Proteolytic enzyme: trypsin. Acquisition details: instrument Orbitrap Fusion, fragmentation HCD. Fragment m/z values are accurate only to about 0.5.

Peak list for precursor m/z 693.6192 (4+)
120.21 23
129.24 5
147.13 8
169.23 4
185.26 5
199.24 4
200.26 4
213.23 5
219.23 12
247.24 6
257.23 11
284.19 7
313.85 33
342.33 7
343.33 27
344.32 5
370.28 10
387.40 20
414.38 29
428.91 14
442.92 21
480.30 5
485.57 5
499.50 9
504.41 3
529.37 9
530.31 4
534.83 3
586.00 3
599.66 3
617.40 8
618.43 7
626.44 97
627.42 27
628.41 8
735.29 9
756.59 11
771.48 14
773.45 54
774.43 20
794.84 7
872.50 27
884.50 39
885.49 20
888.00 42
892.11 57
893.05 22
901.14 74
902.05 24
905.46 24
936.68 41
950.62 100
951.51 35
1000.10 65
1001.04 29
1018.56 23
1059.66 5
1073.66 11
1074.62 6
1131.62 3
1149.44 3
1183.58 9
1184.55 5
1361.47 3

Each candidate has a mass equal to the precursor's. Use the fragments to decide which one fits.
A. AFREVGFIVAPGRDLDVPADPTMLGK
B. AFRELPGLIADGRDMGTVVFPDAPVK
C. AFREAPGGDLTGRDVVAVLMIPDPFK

Choose B, AFRELPGLIADGRDMGTVVFPDAPVK. The number of matched b and y ions is 9 for A, 26 for B and 10 for C.

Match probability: 99%
Fragment annotation: imm F = 120.21, y1-H2O = 129.24, y1 = 147.13, b2 = 219.23, y6++ = 313.85, y3 = 343.33, y7++ = 387.40, y4 = 414.38, b8++ = 442.92, b9++ = 499.50, b4 = 504.41, y5 = 529.37, y5 isotope = 530.31, b10++ = 534.83, b5 = 617.40, y6 = 626.44, y6 isotope = 627.42, b14++ = 756.59, b7 = 771.48, y7 = 773.45, y7 isotope = 774.43, y15++ = 794.84, y8 = 872.50, b8 = 884.50, b8 isotope = 885.49, y17++ = 888.00, b17-H2O++ = 892.11, b17++ = 901.14, b18++ = 950.62, b19++ = 1000.10, b20++ = 1073.66, b11 = 1183.58, b11 isotope = 1184.55